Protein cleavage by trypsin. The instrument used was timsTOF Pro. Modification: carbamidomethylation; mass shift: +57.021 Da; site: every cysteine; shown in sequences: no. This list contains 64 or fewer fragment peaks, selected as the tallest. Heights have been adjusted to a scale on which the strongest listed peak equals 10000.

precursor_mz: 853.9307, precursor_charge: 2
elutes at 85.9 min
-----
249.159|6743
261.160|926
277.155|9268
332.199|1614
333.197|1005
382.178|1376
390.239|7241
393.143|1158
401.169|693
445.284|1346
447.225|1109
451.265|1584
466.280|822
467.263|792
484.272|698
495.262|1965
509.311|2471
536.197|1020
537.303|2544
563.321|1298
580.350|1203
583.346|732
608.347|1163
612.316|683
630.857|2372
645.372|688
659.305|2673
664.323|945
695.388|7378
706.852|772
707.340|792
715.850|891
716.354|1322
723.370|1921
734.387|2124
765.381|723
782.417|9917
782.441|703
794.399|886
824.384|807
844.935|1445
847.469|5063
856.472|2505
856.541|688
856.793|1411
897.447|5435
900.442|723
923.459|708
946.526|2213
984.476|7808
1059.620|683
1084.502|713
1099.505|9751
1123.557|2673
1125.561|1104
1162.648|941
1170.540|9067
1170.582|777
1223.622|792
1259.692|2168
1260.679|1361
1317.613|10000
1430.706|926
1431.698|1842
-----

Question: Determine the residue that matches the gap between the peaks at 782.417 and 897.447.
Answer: Difference 115.030, in line with aspartate (D) (residue mass 115.027).

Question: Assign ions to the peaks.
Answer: 451.27 -> y3 +YLR, 695.39 -> y5 +PF, 782.42 -> y6 +S, 897.45 -> y7 +D, 984.48 -> y8 +S, 1099.51 -> y9 +D, 1170.54 -> y10 +A, 1317.61 -> y11 +F, 659.31 -> y11²⁺, 1430.71 -> y12 +I, 715.85 -> y12²⁺, 277.16 -> b2 +YL, 390.24 -> b3 +I, 537.30 -> b4 +F, 608.35 -> b5 +A, 723.37 -> b6 +D, 706.85 -> y12-H2O²⁺, 707.34 -> y12-NH3²⁺, 249.16 -> a2, 509.31 -> a4, 580.35 -> a5, 261.16 -> int. IF, 332.20 -> int. IFA, 445.28 -> int. LIFA, 447.23 -> int. IFAD, 716.35 -> y12²⁺ M+1

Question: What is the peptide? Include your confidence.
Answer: YLIFADSDSPFYLR
ID confidence: 99%
Close rivals: none close

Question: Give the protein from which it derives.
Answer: Uncharacterized protein (EDS130_LOCUS6329, A0A813ULE0, Adineta ricciae), residues 113 to 126; number of other genes with the same peptide: 1.

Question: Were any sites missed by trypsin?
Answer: Zero.